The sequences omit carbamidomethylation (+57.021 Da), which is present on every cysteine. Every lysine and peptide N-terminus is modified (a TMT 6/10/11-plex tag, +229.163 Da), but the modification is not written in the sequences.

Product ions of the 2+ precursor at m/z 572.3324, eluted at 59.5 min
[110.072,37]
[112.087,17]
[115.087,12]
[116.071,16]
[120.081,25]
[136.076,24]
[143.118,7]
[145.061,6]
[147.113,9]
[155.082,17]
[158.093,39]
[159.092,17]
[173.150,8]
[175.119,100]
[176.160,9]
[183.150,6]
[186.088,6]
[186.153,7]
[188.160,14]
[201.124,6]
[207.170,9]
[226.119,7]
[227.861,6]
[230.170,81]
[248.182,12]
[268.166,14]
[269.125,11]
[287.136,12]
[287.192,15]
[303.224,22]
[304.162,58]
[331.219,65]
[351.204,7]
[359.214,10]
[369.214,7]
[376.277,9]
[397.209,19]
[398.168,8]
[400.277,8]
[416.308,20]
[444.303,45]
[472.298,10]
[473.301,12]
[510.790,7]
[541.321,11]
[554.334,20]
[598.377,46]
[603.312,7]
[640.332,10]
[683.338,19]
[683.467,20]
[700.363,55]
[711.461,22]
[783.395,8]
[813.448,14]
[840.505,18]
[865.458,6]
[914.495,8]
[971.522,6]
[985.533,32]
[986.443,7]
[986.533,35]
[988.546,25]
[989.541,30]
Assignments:
175.12 → y1 +R
304.16 → y2 +E
603.31 → y5 +GLE
700.36 → y6 +P
813.45 → y7 +L
331.22 → b1 +T
444.30 → b2 +L
598.38 → b4 +PG
711.46 → b5 +L
840.51 → b6 +E
158.09 → y1-NH3
287.14 → y2-NH3
683.34 → y6-NH3
303.22 → a1
416.31 → a2
683.47 → a5
155.08 → PG internal
268.17 → LPG internal
397.21 → PGLE internal
112.09 → imm. R-NH3
230.17 → cleaved tag
Match: TLPGLEER (99%)
Chemical formula: C47[13C]4H87N12[15N]O16; Precursor error: +0.4 ppm; Bond coverage: 7 of 7; From protein: ATPase family AAA domain-containing protein 3A homolog (bor, Q9VEX6); Stretches of unproven order: none

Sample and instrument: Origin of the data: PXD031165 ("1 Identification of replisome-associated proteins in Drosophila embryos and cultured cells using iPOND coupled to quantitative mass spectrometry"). Biological source: Drosophila melanogaster. Conditions of this sample: extract: iPOND streptavidin pull-down of EdU-labelled nascent chromatin; multiplexed conditions: EdU pulse and thymidine chase replicates. Peptides were generated by digestion with trypsin. Fragmentation mode: HCD.